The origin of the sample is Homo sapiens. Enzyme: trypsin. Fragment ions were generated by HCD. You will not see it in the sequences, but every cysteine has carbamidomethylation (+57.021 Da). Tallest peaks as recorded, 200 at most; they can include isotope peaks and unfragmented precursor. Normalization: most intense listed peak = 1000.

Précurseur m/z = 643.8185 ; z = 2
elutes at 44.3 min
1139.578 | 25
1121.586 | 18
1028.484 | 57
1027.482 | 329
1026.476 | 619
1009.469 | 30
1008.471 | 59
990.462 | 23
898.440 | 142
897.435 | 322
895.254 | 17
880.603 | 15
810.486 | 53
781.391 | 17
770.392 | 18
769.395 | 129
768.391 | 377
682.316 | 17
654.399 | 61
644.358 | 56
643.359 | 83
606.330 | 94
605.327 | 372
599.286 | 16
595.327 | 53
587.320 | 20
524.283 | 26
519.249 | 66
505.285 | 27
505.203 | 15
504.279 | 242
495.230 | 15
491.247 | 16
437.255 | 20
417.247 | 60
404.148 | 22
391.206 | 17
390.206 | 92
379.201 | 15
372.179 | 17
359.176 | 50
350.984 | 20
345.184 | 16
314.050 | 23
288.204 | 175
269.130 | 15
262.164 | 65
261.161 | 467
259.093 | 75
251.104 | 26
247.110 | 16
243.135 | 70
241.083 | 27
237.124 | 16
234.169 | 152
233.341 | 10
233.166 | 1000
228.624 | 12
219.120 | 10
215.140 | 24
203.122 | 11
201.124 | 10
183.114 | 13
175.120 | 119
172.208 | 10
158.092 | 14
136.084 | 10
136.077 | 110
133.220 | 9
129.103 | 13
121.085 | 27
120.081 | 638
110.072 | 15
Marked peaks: 233.166 a_2, 120.081 imm(F), 1026.476 y_8, 261.161 b_2, 768.391 y_6, 605.327 y_5, 1027.482 y_8 isotope, 897.435 y_7, 504.279 y_4, 288.204 y_2, 234.169 a_2 isotope, 898.440 y_7 isotope, 769.395 y_6 isotope, 175.120 y_1, 136.077 imm(Y), 606.330 y_5 isotope, 390.206 b_3, 259.093 int. EE, 243.135 int. LE, 519.249 b_4, 262.164 b_2 isotope, 417.247 y_3, 1008.471 y_8-H2O, 1028.484 y_8 2nd isotope, 1009.469 y_8-H2O isotope, 121.085 imm(F) isotope, 505.285 y_4 isotope, 241.083 int. EE-H2O, 215.140 int. LE-CO, 587.320 y_5-H2O, 770.392 y_6 2nd isotope, 372.179 int. LEE, 682.316 b_5, 391.206 b_3 isotope, 158.092 y_1-NH3
Proposed sequence: FLEEYTSQ(deam)LR, confident, 99%
Mods: deamidation on Q8; Formula: C58H87N13O20; Share of listed intensity explained: 87%; Protein: WASH complex subunit 4 (WASHC4, Q2M389); Organism: Homo sapiens; Neutral mass: 1285.622 Da; Residues whose order the peaks leave open: F1-L2